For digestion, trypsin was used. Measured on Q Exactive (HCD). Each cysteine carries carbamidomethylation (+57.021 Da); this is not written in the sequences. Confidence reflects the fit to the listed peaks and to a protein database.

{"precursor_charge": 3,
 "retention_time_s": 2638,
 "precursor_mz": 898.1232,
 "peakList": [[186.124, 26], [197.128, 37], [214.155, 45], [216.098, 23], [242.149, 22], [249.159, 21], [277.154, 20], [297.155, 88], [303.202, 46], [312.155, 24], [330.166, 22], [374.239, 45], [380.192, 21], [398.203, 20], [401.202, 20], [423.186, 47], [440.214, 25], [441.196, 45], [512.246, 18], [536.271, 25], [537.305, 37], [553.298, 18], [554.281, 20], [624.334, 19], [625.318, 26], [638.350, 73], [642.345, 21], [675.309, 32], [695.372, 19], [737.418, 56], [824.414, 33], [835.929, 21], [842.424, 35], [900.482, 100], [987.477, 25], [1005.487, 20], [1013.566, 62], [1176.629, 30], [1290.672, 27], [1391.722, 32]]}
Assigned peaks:
- y3, 303.202
- y4, 374.239
- y5, 537.305
- y6, 638.350
- y7, 737.418
- y8, 900.482
- y9, 1013.566
- y10, 1176.629
- y11, 1290.672
- y12, 1391.722
- b2, 242.149
- b6, 642.345
- b8, 842.424
- b9, 1005.487
- y15-NH3 2+, 835.929
- b4-H2O, 440.214
- b4-NH3, 441.196
- b5-H2O, 553.298
- b5-NH3, 554.281
- b6-H2O, 624.334
- b6-NH3, 625.318
- b7-H2O, 695.372
- b8-H2O, 824.414
- b9-H2O, 987.477
- a2, 214.155
- int. TN, 216.098
- int. YL-CO, 249.159
- int. YL, 277.154
- int. PAQ, 297.155
- int. IDT-H2O, 312.155
- int. IDT, 330.166
- int. PAQT, 398.203
- int. DTLA, 401.202
- int. PAQTN, 512.246
- int. PAQTNY, 675.309
Suggested sequence: QIDTLAAEYPAQTNYLYVTYAGVK
Match probability: 0.99
Calculated monoisotopic mass: 2691.3432 Da
Precursor error: +1.7 ppm
Explained intensity: 89%
Precursor neutral mass: 2691.348 Da